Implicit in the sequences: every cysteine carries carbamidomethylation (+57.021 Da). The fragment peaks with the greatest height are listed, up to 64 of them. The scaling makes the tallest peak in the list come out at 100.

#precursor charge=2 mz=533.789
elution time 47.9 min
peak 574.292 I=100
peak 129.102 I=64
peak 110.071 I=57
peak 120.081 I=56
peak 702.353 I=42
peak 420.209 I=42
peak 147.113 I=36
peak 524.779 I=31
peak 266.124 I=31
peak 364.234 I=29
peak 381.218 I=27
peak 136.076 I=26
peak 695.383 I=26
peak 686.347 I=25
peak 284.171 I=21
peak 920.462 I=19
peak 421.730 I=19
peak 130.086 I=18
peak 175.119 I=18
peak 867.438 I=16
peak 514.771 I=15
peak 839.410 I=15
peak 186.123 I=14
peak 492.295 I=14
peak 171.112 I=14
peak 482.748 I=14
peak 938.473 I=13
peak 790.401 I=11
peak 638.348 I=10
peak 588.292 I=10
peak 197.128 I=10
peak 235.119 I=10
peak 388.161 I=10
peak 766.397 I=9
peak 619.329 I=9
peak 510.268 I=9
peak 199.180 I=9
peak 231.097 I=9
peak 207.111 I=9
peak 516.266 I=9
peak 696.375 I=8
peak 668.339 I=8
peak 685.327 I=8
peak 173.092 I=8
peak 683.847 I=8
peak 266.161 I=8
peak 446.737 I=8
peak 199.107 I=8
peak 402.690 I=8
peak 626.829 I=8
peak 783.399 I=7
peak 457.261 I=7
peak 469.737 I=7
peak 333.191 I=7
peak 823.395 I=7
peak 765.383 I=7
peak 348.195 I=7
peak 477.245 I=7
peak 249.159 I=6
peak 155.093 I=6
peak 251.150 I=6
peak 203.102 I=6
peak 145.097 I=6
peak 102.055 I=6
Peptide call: (-17.03)-QLFGKEPHK (prob. 99%)
Modifications: cyclisation to pyroglutamate on the N-terminus; Theoretical neutral mass: 1065.5607 Da; Bond coverage: 6 of 8; Measured neutral mass: 1065.563 Da
Peak identities: 102.055 immonium E | 110.071 immonium H | 120.081 immonium F | 129.102 y1-H2O | 130.086 y1-NH3 | 147.113 y1 | 197.128 a2 | 207.111 b2-H2O | 266.161 y2-H2O | 284.171 y2 | 333.191 internal FGK | 348.195 y6 2+ | 421.730 y7 2+ | 510.268 y4 | 524.779 precursor-H2O 2+ | 668.339 b6-H2O | 686.347 b6 | 695.383 y6 | 783.399 b7 | 920.462 b8

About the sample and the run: For digestion, trypsin was used. How were the spectra acquired? On Orbitrap Exploris 480, using HCD.